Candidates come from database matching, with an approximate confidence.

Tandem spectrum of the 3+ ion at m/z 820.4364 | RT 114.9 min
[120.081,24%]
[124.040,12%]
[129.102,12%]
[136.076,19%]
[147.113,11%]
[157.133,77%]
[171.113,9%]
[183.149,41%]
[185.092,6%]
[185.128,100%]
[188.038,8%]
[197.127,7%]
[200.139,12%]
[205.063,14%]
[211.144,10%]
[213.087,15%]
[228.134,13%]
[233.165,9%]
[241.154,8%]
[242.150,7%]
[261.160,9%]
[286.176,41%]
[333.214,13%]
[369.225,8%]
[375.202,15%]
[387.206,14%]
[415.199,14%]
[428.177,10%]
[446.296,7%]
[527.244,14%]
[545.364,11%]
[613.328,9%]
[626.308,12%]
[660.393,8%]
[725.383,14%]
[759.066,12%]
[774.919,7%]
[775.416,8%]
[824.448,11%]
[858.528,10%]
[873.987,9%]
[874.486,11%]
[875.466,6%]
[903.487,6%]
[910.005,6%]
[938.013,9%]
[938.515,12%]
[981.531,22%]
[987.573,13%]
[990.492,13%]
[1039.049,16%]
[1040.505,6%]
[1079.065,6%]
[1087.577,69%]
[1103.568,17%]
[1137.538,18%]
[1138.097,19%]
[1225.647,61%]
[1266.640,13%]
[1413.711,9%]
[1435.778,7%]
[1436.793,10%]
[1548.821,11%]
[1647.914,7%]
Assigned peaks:
| m/z | ion |
|---|---|
| 147.113 | y1 |
| 333.214 | y3 |
| 446.296 | y4 |
| 545.364 | y5 |
| 660.393 | y6 |
| 858.528 | y8 |
| 987.573 | y9 |
| 1548.821 | y14 |
| 774.919 | y14²⁺ |
| 1647.914 | y15 |
| 824.448 | y15²⁺ |
| 873.987 | y16²⁺ |
| 938.013 | y18²⁺ |
| 981.531 | y19²⁺ |
| 1039.049 | y20²⁺ |
| 1087.577 | y21²⁺ |
| 725.383 | y21³⁺ |
| 1138.097 | y22²⁺ |
| 759.066 | y22³⁺ |
| 185.128 | b2 |
| 286.176 | b3 |
| 129.102 | y1-H2O |
| 1079.065 | y21-NH3²⁺ |
| 157.133 | a2 |
| 171.113 | internal AV |
| 185.092 | internal PD-CO |
| 213.087 | internal PD |
| 428.177 | internal PDSGA |
| 527.244 | internal PDSGAV |
| 120.081 | F immonium |
| 775.416 | y14²⁺+i |
| 874.486 | y16²⁺+i |
| 938.515 | y18²⁺+i |
Candidates:
  AITPDSGAVVFNDGKEVVDVLSVK (very high, 99%)
Modified residues: none
Formula: C109H179N27O37
Precursor error: -3.3 ppm
Explained intensity: 60%
Cleavages seen: 15 of 23
Precursor neutral mass: 2458.287 Da
Probably co-isolated: NLFYLDATC(+57.02)PLVSK, charge 2, m/z 820.92; its peaks: b2 228.134, b3 375.202, y8 875.466, y9 990.492, y11 1266.640, y12 1413.711

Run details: Proteins were cut into peptides with trypsin. Instrument used: Orbitrap Exploris 480. Fragmentation used: HCD.